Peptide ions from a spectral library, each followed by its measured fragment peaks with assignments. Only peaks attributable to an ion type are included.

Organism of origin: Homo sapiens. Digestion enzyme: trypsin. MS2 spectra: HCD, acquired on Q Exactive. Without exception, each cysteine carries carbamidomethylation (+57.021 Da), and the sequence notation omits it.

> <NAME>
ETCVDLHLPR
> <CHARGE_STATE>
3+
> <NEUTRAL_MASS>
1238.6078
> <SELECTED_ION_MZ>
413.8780
Product m/z | int % | label
:-: | :-: | :-:
272.172 | 100 | y_2
133.043 | 98 | C(cam) immonium
110.071 | 89 | H immonium
261.661 | 86 | y_4²⁺
385.256 | 85 | y_3
232.112 | 76 | int. CV-CO
522.316 | 60 | y_4
175.119 | 54 | y_1
750.426 | 50 | y_6
375.717 | 43 | y_6²⁺
318.203 | 36 | y_5²⁺
251.150 | 31 | int. LH
425.251 | 31 | y_7²⁺
375.133 | 26 | int. CVD
102.055 | 24 | a_1
635.399 | 24 | y_5
213.087 | 23 | b_2-H2O
366.177 | 21 | int. DLH
505.266 | 21 | y_8²⁺
223.155 | 15 | int. LH-CO
255.146 | 14 | y_2-NH3
260.106 | 14 | int. CV
$$$$
Estimated probability: 99%